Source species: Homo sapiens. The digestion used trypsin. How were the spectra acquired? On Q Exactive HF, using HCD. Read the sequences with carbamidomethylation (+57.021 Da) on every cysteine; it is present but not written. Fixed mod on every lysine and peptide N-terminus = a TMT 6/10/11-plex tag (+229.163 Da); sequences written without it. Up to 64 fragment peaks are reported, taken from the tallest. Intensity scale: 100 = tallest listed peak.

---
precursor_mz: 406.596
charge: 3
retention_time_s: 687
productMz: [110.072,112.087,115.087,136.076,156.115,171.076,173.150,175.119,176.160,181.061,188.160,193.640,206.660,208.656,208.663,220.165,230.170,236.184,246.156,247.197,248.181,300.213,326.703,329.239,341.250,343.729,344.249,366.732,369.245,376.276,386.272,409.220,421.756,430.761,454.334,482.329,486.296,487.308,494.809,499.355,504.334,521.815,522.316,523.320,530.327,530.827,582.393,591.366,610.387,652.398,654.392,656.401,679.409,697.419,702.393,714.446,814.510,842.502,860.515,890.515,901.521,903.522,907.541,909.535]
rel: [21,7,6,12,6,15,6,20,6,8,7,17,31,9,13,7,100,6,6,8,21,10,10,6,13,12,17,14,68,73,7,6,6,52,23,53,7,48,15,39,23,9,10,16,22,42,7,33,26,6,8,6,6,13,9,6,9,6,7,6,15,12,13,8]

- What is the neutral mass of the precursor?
  Computed: 1216.766 Da. Method: (m/z − 1.00728) × 3.

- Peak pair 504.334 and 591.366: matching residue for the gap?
  Subtraction gives 87.032, which matches the residue mass of serine (S) (87.032).

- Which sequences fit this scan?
  1. IRQSGAK [85%]
2. RIQSGAK [5%]
The peaks leave doubt about the order of one residue pair.

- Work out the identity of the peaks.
  y1 at 376.276; y3 at 504.334; y4 at 591.366; b2 at 499.355; b4 at 714.446; b6 at 842.502; b6^2 at 421.756; y3-NH3 at 487.308; y5-NH3 at 702.393; b2-NH3 at 482.329; b3-NH3 at 610.387; b4-NH3 at 697.419; a6 at 814.510; immonium R-NH3 at 112.087; tag ion at 230.170

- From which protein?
  Pre-mRNA cleavage complex 2 protein Pcf11 (PCF11, O94913), residues 521 to 527.

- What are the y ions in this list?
  y1, y3 and y4.

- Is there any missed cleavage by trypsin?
  Yes, 1: after R2.

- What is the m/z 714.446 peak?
  That peak, m/z 714.446, is b4: the first 4 residues (IRQS), charge 1+.